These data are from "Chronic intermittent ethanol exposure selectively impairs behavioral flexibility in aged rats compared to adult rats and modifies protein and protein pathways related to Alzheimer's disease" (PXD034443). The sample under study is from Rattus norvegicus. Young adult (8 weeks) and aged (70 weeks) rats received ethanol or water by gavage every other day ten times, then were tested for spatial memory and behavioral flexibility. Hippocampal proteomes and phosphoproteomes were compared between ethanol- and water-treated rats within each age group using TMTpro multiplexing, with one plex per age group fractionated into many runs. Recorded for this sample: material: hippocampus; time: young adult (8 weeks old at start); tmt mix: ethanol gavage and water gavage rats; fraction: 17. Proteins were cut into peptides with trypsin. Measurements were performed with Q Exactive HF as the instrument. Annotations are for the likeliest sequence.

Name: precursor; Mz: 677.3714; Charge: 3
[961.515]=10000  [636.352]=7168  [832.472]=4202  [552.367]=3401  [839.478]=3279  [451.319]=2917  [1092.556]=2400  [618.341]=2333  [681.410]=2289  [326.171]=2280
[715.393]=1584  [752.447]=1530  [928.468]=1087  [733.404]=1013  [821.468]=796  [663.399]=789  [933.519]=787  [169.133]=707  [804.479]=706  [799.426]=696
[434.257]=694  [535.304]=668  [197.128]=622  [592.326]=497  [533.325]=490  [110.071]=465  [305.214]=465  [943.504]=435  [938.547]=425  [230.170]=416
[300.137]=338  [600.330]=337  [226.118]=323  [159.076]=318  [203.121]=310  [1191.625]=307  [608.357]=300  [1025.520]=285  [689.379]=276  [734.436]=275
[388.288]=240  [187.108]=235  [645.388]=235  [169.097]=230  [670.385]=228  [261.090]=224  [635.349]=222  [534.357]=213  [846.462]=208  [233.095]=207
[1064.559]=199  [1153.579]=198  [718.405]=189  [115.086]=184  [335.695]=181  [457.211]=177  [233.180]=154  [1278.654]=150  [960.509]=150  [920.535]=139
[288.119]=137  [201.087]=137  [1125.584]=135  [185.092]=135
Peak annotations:
y1 +K(tmtpro)	451.32
y2 +T	552.37
y3 +E	681.41
y4 +A	752.45
y5 +S	839.48
y6 +V	938.55
b1 +(tmtpro)-E	434.26
b2 +T	535.30
b3 +T	636.35
b4 +P	733.40
b5 +V	832.47
b6 +E	961.52
b7 +M	1092.56
b8 +V	1191.63
b9 +S	1278.65
y2-H2O	534.36
y3-H2O	663.40
y4-H2O	734.44
y5-H2O	821.47
y6-H2O	920.54
b3-H2O	618.34
b4-H2O	715.39
b6-H2O	943.50
a3	608.36
a5	804.48
a6	933.52
a7	1064.56
int(SA)	159.08
int(VS-H2O)	169.10
int(PV-CO)	169.13
int(VS)	187.11
int(PV)	197.13
int(AE)	201.09
int(EM-CO)	233.10
int(EM)	261.09
int(SAE)	288.12
int(PVE)	326.17
int(PVEM)	457.21
intact tag	305.21
Candidate sequences:
#1 (tmtpro)-ETTPVEMVSAETK(tmtpro): 99%
Intensity explained: 87%
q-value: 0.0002
Species: Rattus norvegicus
Stretches of unproven order: none